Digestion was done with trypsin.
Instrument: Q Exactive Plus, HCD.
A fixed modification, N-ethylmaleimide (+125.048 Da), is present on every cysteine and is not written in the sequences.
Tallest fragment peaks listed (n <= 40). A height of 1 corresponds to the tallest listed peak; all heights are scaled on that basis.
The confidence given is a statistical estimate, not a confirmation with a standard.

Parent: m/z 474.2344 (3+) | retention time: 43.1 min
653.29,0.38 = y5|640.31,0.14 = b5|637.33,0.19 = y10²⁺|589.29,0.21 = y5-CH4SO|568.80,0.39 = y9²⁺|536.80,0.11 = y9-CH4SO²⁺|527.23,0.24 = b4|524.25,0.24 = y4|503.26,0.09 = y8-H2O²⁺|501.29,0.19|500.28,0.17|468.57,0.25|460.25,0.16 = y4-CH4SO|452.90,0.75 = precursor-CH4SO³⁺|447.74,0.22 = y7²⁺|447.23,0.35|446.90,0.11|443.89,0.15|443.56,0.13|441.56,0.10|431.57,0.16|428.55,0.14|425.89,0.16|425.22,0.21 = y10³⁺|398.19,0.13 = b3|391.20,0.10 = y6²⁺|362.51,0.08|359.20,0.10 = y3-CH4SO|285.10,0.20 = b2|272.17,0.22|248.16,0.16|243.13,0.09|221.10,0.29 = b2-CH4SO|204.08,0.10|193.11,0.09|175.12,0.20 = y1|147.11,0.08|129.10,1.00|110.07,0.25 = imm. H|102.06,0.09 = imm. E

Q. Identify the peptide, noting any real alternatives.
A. M[+15.9949]HLELKETM[+15.9949]TR, 99%